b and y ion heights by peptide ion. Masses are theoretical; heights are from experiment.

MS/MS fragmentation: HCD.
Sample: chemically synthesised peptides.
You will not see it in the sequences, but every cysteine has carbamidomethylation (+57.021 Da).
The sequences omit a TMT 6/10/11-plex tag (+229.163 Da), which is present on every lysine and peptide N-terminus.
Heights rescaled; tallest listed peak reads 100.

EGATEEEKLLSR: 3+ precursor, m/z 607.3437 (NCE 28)
175.1190 70 y1
262.1510 15 y2
359.2128 32 b1
375.2350 12 y3
423.2921 69 y5++
487.2714 14 b3
487.8134 74 y6++
488.3191 38 y4
552.3347 100 y7++
588.3190 24 b4
616.8560 10 y8++
666.8560 70 b8++
702.8984 10 y10++
717.3616 39 b5
723.3980 58 b9++
731.4092 53 y11++
779.9401 31 b10++
823.4561 69 b11++
975.4468 10 b7

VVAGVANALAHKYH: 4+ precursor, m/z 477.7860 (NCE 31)
156.0768 9 y1
319.1401 7 y2
329.2386 9 b1
338.7026 2 y3++
394.8909 1 y8+++
407.2321 13 y4++
418.5699 2 y9+++
428.3070 17 b2
442.7506 22 y5++
499.2927 14 y6++
499.3441 8 b3
534.8112 22 y7++
556.3656 100 b4
591.8327 44 y8++
627.3513 46 y9++
655.4340 36 b5
676.3979 8 y3
676.8854 2 y10++
705.3962 3 y11++
726.4711 7 b6
813.4569 6 y4
884.4940 5 y5

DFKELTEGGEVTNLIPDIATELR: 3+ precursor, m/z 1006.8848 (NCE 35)
175.1190 10 y1
288.2030 15 y2
345.1971 10 b1
417.2456 2 y3
425.2654 4 b3++
457.7507 5 y8++
489.7867 14 b4++
492.2656 1 b2
518.2933 4 y4
546.3287 8 b5++
589.3304 8 y5
596.8525 10 b6++
661.3738 24 b7++
689.8846 8 b8++
702.4145 37 y6
718.3953 16 b9++
782.9166 79 b10++
817.4414 6 y7
832.4508 41 b11++
849.5234 2 b3
882.9746 26 b12++
914.4942 100 y8
939.9961 62 b13++
978.5660 3 b4
996.5381 33 b14++
1027.5782 20 y9
1053.0802 9 b15++
1091.6501 3 b5
1140.6624 7 y10
1159.1200 1 b17++
1192.6978 2 b6
1254.7052 8 y11
1321.7404 3 b7
1337.7286 2 y22++
1355.7529 14 y12
1422.7678 2 b22++
1435.7833 1 b9
1454.8213 3 y13
1564.8259 4 b10
1663.8943 1 b11
1697.9069 2 y16

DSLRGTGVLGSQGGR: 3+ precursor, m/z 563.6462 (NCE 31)
175.1190 35 y1
289.1619 10 y3
337.6826 10 y7++
345.1971 35 b1
351.2108 60 b4++
379.7216 10 b5++
417.2205 5 y4
430.2454 5 b6++
432.2292 10 b2
458.7561 15 b7++
504.2525 15 y5
508.2903 30 b8++
545.3132 15 b3
561.2739 90 y6
564.8323 40 b9++
593.3431 35 b10++
636.8591 35 b11++
672.8707 100 y14++
674.3580 80 y7
700.8884 50 b12++
729.3991 35 b13++
757.9099 65 b14++
773.4265 15 y8
830.4479 25 y9
931.4955 10 y10
988.5170 45 y11

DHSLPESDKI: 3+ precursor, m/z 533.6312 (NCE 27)
241.6317 1 b2++
285.1477 12 b3++
341.6897 12 b4++
390.2161 2 b5++
454.7374 8 b6++
459.2607 100 y6++
482.2561 4 b2
489.3598 6 y2
498.2534 2 b7++
515.8027 3 y7++
555.7669 3 b8++
569.2881 14 b3
604.3867 4 y3
682.3721 52 b4
691.4188 17 y4
820.4614 6 y5
917.5141 19 y6

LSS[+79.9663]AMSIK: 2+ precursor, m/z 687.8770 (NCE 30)
343.2543 81 b1
376.2757 100 y1
430.2863 38 b2
489.3598 30 y2
576.3918 51 y3
597.2847 4 b3
668.3218 5 b4
707.4323 29 y4
778.4694 65 y5
799.3622 15 b5
945.4678 4 y6
1032.4998 5 y7

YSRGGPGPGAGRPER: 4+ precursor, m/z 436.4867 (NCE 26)
401.2143 50 y3
448.2441 50 b12+++
452.7455 100 b7++
497.2649 50 y10++
523.6092 100 b14+++
529.7827 50 b9++
554.2863 50 y12++

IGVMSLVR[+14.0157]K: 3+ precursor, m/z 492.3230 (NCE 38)
273.6999 2 y2++
323.2341 4 y3++
343.2543 26 b1
376.2757 100 y1
400.2757 24 b2
488.8124 6 y6++
499.3441 61 b3
538.3466 3 y7++
550.3466 9 b8++
566.8573 51 y8++
630.3846 32 b4
717.4167 50 b5
830.5007 27 b6
845.5770 3 y5
929.5692 9 b7
976.6175 10 y6
1132.7074 6 y8

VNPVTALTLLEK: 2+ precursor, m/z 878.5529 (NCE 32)
329.2386 78 b1
376.2757 52 y1
443.2816 100 b2
505.3183 33 y2
540.3343 9 b3
618.4024 32 y3
639.4027 29 b4
657.4157 2 y10++
714.4372 1 y11++
731.4865 19 y4
740.4504 21 b5
811.4875 23 b6
832.5341 35 y5
924.5716 24 b7
945.6182 22 y6
1016.6553 21 y7
1025.6193 17 b8
1117.7030 29 y8
1138.7034 11 b9
1216.7714 5 y9
1251.7874 11 b10
1313.8242 48 y10
1380.8300 12 b11
1427.8671 35 y11

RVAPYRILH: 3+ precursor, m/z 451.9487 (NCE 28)
156.0768 100 y1
193.6393 9 b1++
243.1735 3 b2++
269.1608 3 y2
278.6920 10 b3++
399.7347 4 y6++
408.7501 2 b5++
486.8007 11 b6++
543.3427 8 b7++
599.8847 34 b8++
798.4621 15 y6
869.4992 6 y7

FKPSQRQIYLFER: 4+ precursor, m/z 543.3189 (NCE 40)
175.1190 100 y1
226.1186 5 y3++
304.1616 6 y2
367.7519 28 b2++
377.2386 12 b1
401.5852 14 b6+++
444.2714 14 b7+++
451.2299 16 y3
459.7943 18 b4++
481.9661 11 b8+++
523.8236 17 b5++
564.3140 28 y4
574.0152 19 b10+++
598.6790 7 y12+++
601.8741 12 b6++
623.0380 5 b11+++
666.0522 16 b12+++
718.8859 17 y11++
722.4454 9 b8++
727.3774 42 y5
803.9771 14 b9++
840.4614 20 y6
860.5192 8 b10++
934.0533 3 b11++
968.5200 17 y7